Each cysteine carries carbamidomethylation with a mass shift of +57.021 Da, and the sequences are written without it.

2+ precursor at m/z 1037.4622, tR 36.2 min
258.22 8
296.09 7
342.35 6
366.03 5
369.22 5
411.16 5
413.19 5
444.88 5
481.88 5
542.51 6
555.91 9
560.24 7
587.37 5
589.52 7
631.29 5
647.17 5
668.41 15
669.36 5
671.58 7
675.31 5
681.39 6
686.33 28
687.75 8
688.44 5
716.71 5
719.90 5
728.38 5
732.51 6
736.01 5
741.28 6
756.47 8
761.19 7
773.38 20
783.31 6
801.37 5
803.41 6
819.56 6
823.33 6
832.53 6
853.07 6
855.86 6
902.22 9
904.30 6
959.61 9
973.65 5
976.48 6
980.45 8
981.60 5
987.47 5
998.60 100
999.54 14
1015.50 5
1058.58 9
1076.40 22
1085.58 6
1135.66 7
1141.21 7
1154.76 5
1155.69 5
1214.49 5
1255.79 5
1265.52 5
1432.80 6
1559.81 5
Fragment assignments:
ion	m/z
y6	589.52
y8	773.38
y11	998.60
y13	1154.76
y14	1255.79
y22^2	973.65
b3	258.22
b7	560.24
b8	647.17
b13	1076.40
y7-H2O	668.41
y8-NH3	756.47
y11-H2O	980.45
b10-H2O	801.37
b11-H2O	902.22
b12-H2O	959.61
b13-H2O	1058.58
y7 or b9-H2O	686.33
y11 M+1	999.54
Ranked matches:
#1 AGEMGGGSGN(deam)TGVPGASPAAEGNK 0.85
#2 something unlisted 0.15
PTMs: deamidation on N10
Calculated mass: 2072.9069 Da
Mass error: +1.4 ppm
Observed mass: 2072.910 Da

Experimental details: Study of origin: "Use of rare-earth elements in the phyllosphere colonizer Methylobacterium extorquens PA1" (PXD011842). The specimen is from Methylorubrum extorquens PA1. Conditions of this sample: strain: PA1; material: bacterial cells. Proteins were cut into peptides with trypsin. Note that the data were acquired on Orbitrap Fusion with HCD fragmentation. Expect fragment mass errors of up to 0.5 m/z.